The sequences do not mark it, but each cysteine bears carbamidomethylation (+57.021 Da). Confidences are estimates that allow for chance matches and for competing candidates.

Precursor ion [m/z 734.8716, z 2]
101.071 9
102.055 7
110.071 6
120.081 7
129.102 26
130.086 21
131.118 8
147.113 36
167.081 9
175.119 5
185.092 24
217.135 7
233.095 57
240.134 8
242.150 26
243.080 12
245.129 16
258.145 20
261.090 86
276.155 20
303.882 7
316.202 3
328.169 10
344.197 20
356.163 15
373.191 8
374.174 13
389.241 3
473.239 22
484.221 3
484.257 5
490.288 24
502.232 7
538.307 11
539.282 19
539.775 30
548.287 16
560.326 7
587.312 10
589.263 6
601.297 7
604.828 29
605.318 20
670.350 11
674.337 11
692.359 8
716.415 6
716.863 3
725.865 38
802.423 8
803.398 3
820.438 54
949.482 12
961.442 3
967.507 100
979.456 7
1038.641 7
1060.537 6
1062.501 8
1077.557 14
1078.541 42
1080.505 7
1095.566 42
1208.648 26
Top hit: EMIQFSKDTLEK
Estimated confidence: confident, 99%
Modifications: none
Calculated monoisotopic mass: 1467.7279 Da
Error: +0.5 ppm
Matched intensity: 78%
Backbone bonds with an ion: 10 of 11
Protein: Histone-lysine N-methyltransferase SMYD1 (SMYD1, Q8NB12)
Precursor neutral mass: 1467.729 Da
Peak assignments: 101.071 (imm. Q), 102.055 (a1+), 120.081 (imm. F), 129.102 (y1-H2O+), 130.086 (y1-NH3+), 147.113 (y1+), 233.095 (a2+), 242.150 (int IQ), 243.080 (b2-H2O+), 258.145 (y2-H2O+), 261.090 (b2+), 276.155 (y2+), 356.163 (b3-H2O+), 373.191 (int MIQ), 374.174 (b3+), 389.241 (y3+), 484.221 (b4-H2O+), 484.257 (y8++), 490.288 (y4+), 502.232 (b4+), 539.282 (y9-H2O++), 539.775 (y9-NH3++), 548.287 (y9++), 604.828 (y10++), 605.318 (y5+), 670.350 (y11++), 725.865 (parent-H2O++), 802.423 (y7-H2O+), 820.438 (y7+), 961.442 (b8-H2O+), 967.507 (y8+), 979.456 (b8+), 1062.501 (b9-H2O+), 1077.557 (y9-H2O+), 1078.541 (y9-NH3+), 1080.505 (b9+), 1095.566 (y9+), 1208.648 (y10+)

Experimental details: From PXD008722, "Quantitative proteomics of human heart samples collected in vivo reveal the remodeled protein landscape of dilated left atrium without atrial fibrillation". The sample was prepared from Homo sapiens. The sample: material: right atrium biopsy; clinical group: mitral valve regurgitation; fraction: 5. Digest: trypsin. Fragmentation: HCD; instrument: Q Exactive.